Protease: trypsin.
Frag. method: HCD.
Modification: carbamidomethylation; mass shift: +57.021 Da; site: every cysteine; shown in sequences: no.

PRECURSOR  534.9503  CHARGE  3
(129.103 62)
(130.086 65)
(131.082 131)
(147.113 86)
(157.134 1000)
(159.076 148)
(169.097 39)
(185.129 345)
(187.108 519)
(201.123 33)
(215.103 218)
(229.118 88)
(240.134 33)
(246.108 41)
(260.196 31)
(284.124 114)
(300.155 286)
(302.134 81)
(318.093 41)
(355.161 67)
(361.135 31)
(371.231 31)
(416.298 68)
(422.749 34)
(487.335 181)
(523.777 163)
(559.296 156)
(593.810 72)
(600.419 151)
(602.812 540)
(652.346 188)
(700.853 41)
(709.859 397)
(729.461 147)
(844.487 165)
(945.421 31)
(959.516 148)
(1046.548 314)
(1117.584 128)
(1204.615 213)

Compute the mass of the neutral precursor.
Computed: 1601.829 Da. Method: (m/z − 1.00728) × 3.

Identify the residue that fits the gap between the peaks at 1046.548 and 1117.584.
They sit 71.036 apart, and that matches alanine (A) (residue mass 71.037).

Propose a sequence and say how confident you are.
ALDVSASDDEIARLK, almost certain, 99%

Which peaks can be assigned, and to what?
  157.134 a2
  602.812 y11 2+
  187.108 internal VS
  709.859 y13 2+
  185.129 b2
  1046.548 y9
  300.155 b3
  215.103 internal DV
  1204.615 y11
  652.346 y12 2+
  487.335 y4
  844.487 y7
  523.777 y9 2+
  559.296 y10 2+
  600.419 y5
  959.516 y8
  159.076 internal SA
  729.461 y6
  131.082 internal SA-CO
  1117.584 y10
  284.124 internal DVS-H2O
  229.118 internal LD
  147.113 y1
  302.134 internal DVS
  593.810 y11-H2O 2+
  416.298 y3
  130.086 y1-NH3
  129.103 y1-H2O
  700.853 y13-H2O 2+
  318.093 internal SDD
  246.108 internal SAS
  169.097 internal VS-H2O
  422.749 y7 2+
  201.123 internal LD-CO
  260.196 y2
  361.135 internal SASD

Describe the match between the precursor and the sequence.
The theoretical value, m/z 534.9493, yields a relative error of +1.9 ppm.

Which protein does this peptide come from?
Acylamino-acid-releasing enzyme (APEH, P13798), residues 181 to 195.